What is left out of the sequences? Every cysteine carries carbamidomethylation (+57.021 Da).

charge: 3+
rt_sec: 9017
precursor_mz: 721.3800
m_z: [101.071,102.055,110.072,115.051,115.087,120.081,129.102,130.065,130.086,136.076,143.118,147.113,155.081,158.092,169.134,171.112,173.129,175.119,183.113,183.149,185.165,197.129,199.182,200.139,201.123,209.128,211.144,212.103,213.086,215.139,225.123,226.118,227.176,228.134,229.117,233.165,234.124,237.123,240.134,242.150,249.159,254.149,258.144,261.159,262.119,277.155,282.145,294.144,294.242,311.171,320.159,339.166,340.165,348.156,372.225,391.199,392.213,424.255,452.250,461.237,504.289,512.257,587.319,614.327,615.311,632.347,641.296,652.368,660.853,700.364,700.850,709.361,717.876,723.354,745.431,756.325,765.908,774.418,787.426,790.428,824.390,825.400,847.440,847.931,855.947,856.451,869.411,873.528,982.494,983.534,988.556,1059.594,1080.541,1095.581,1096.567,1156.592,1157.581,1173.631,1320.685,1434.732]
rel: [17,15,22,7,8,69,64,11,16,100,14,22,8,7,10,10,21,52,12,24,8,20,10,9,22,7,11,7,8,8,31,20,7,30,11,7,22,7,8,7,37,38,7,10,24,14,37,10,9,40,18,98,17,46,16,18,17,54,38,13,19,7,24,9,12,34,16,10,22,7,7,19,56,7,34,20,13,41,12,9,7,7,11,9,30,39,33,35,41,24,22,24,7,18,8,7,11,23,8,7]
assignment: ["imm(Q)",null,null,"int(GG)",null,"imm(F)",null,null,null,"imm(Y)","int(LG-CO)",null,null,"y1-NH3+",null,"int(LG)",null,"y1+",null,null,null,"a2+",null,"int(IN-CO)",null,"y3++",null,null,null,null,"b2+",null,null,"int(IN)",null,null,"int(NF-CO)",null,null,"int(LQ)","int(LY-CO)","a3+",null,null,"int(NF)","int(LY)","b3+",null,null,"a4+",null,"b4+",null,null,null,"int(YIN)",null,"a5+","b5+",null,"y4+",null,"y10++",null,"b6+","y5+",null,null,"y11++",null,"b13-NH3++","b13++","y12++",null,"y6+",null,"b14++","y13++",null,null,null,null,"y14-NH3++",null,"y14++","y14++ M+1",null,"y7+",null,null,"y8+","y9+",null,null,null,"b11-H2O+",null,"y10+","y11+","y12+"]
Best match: [Gln->pyro-Glu]-QLGGLYINFNADKLQSNKR (confidence 0.90)
Modified residues: cyclisation to pyroglutamate on the N-terminus | Chemical formula: C96H152N28O29 | Theoretical neutral mass: 2161.1280 Da | Bond coverage: 16 of 18 | Protein match: Deoxynucleotidyltransferase terminal-interacting protein 2 (DNTTIP2, Q5QJE6) | Location: 572-590 | Species: Homo sapiens | Observed mass: 2161.118 Da | Order not shown by the fragments: Q1-L2, N17-K18

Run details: This sample is of Homo sapiens origin. Sample conditions: material: peripheral blood mononuclear cells; treatment: inflammatory stimulation; extract: nuclear proteins; method: Q Exactive LC-MS/MS. Digestion protease: trypsin. Fragmentation mode: HCD.